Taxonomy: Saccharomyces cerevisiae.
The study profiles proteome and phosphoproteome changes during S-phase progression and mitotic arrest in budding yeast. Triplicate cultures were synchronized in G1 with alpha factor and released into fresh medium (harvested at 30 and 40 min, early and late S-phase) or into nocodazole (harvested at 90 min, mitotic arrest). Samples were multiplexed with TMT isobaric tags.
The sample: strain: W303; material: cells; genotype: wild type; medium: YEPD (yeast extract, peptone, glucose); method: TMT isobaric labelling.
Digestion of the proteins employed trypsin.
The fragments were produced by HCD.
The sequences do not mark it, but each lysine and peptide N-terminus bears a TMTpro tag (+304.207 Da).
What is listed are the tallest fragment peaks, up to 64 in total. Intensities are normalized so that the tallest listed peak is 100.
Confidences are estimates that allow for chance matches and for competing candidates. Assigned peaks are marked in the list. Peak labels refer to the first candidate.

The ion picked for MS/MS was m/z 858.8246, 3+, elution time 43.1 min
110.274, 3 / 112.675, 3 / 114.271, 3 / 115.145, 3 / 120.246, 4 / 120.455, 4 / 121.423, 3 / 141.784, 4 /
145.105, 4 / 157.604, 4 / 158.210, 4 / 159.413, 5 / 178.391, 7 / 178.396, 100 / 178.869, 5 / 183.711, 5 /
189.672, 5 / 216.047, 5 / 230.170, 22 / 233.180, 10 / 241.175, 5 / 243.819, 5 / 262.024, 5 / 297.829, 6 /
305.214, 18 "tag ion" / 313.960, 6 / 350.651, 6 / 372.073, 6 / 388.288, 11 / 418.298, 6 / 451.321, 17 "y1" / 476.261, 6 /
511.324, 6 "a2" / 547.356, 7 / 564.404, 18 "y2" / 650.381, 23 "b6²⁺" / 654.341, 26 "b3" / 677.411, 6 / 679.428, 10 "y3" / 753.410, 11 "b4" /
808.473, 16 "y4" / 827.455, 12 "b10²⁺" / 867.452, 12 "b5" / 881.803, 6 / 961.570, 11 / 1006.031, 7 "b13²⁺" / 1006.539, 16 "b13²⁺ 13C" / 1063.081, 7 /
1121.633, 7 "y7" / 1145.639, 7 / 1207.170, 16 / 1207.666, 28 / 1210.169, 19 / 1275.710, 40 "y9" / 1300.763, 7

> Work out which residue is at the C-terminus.
Lysine (K).

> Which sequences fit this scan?
1) SFDVNKPGAEIEDLK | 99%

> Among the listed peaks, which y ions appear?
y1, y2, y3, y4, y7 and y9.

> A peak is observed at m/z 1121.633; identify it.
m/z 1121.633 is labelled y7, which refers to the last 7 residues (AEIEDLK), charge 1+.

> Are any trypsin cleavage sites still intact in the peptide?
No, none.